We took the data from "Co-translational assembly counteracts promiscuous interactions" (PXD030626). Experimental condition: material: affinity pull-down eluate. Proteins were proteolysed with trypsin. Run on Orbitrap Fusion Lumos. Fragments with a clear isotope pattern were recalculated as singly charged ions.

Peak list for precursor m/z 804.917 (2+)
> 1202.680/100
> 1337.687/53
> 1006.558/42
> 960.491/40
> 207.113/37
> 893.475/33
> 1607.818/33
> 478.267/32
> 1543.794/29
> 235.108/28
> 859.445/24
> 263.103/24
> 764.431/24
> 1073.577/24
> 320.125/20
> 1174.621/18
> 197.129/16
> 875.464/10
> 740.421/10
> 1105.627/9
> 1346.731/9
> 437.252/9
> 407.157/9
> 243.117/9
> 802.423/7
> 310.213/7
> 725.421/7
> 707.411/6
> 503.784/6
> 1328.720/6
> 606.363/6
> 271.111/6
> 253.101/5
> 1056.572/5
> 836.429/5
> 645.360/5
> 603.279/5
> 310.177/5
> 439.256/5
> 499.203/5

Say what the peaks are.
int PV = 197.129; a(2) = 235.108; b(2) = 263.103; y(2) = 310.177; int PVI = 310.213; b(3) = 320.125; b(4) = 407.157; int PVIE = 439.256; y(4) = 478.267; y(9)++ = 503.784; b(6) = 603.279; y(5) = 606.363; y(12)++ = 645.360; y(6) = 707.411; y(7) = 764.431; y(8)-H2O = 875.464; y(8) = 893.475; y(9) = 1006.558; y(10) = 1105.627; y(11) = 1202.680; y(13)-H2O = 1328.720; y(13) = 1346.731

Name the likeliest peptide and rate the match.
DFGSPVIEGTKPAYK
Conf.: confident